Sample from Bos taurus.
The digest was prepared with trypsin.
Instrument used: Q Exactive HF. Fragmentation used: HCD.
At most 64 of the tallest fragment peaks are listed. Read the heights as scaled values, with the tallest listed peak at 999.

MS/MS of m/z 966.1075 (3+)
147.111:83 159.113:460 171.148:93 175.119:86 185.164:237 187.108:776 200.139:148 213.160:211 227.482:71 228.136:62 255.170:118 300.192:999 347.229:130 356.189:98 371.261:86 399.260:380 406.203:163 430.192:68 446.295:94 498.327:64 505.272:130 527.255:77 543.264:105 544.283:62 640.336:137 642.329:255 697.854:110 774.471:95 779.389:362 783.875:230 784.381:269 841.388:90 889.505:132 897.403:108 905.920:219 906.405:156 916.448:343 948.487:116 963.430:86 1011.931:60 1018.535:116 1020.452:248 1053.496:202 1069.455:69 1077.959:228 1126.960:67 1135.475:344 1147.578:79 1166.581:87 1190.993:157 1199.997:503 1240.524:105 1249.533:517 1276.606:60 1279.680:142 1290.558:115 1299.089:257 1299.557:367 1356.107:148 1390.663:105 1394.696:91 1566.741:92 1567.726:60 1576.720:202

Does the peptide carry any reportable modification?
The answer is no.

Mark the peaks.
175.119 -> y1, 406.203 -> y4, 505.272 -> y5, 642.329 -> y6, 779.389 -> y7, 916.448 -> y8, 1053.496 -> y9, 527.255 -> y9++, 1166.581 -> y10, 1279.680 -> y11, 640.336 -> y11++, 1394.696 -> y12, 697.854 -> y12++, 1566.741 -> y14, 783.875 -> y14++, 841.388 -> y15++, 905.920 -> y16++, 963.430 -> y17++, 1020.452 -> y18++, 1077.959 -> y19++, 1135.475 -> y20++, 1199.997 -> y21++, 1249.533 -> y22++, 187.108 -> b2, 300.192 -> b3, 399.260 -> b4, 498.327 -> b5, 897.403 -> y16-NH3++, 1011.931 -> y18-NH3++, 1126.960 -> y20-NH3++, 1190.993 -> y21-H2O++, 1240.524 -> y22-H2O++, 1290.558 -> y23-NH3++, 1069.455 -> b10-NH3, 159.113 -> a2, 185.164 -> internal VI-CO, 213.160 -> internal VI, 784.381 -> y14++ iso1

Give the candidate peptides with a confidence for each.
  SVIVVEDDNDEDGDDLLHHHHVSGSR [near certain, 99%]

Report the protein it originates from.
Prelamin-A/C (LMNA, Q3SZI2), residues 546 to 571.

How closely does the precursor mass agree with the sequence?
The m/z calculates to 966.1079, so the error is -0.4 ppm.